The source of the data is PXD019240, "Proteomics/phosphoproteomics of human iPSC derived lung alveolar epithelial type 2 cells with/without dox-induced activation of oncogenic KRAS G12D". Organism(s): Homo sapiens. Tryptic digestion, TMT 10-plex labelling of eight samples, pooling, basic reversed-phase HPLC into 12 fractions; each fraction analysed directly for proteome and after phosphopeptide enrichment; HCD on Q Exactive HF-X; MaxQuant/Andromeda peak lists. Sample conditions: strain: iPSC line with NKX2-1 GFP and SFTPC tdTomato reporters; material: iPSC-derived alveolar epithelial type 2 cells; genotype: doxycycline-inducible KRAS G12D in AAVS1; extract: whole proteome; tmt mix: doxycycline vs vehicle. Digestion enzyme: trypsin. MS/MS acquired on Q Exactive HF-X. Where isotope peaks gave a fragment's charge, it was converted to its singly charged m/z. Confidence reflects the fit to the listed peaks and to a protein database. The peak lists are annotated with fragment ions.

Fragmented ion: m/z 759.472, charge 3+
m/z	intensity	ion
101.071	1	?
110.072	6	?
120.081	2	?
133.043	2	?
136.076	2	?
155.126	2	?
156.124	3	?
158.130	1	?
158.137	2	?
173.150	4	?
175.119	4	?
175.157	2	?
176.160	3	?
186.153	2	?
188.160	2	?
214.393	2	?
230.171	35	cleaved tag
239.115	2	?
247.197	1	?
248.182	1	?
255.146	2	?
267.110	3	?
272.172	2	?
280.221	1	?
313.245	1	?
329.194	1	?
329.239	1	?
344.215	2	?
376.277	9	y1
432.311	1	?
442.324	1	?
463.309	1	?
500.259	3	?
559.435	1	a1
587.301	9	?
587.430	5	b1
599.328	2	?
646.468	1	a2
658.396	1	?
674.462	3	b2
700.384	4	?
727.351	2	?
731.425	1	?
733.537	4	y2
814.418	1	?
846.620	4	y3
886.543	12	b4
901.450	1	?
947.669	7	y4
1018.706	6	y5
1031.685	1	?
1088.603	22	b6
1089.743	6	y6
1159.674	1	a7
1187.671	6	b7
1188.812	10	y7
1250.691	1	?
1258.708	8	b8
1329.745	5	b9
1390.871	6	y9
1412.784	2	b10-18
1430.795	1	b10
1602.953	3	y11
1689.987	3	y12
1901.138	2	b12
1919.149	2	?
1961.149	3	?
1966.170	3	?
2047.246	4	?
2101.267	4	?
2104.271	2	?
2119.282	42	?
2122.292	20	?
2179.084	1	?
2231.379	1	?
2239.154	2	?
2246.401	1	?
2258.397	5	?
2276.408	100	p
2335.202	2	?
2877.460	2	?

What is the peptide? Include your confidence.
(tmt)-K(tmt)SPDSDVAATLK(tmt)K(tmt), 99%